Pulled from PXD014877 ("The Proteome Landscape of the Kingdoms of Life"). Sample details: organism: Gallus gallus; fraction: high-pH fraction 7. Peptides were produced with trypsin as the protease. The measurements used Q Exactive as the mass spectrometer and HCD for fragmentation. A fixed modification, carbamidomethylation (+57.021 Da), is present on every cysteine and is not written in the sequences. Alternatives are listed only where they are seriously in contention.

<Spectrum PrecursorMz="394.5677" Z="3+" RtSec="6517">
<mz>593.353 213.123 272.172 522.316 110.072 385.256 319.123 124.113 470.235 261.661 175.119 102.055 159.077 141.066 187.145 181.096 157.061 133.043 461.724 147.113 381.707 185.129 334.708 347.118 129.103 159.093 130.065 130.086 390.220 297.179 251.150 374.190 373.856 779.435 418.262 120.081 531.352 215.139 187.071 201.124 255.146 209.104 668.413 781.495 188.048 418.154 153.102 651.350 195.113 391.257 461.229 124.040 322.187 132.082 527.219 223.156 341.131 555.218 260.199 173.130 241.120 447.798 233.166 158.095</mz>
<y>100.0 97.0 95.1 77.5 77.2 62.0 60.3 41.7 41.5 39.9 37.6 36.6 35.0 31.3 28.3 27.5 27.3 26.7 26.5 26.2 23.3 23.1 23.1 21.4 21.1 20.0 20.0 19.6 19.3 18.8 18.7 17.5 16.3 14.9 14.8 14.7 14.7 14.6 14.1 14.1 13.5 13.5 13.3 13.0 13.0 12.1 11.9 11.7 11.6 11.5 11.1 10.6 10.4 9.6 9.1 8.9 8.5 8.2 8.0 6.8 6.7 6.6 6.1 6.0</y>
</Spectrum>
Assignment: GETLLHIASIK (0.99)
Modifications: none
Molecular formula: C53H92N14O16
Theoretical neutral mass: 1180.6816 Da
Cleavages seen: 8 of 10
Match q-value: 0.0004
Neutral mass: 1180.681 Da
Peak labels: 102.055: Imm-E, 110.072: Imm-H, 129.103: y1-H2O, 130.086: y1-NH3, 147.113: y1, 159.077: a2, 187.071: b2, 201.124: y4-NH3^2, 260.199: y2, 334.708: y6^2, 391.257: y7^2, 418.262: y4, 447.798: y8^2, 531.352: y5, 651.350: b6, 668.413: y6, 781.495: y7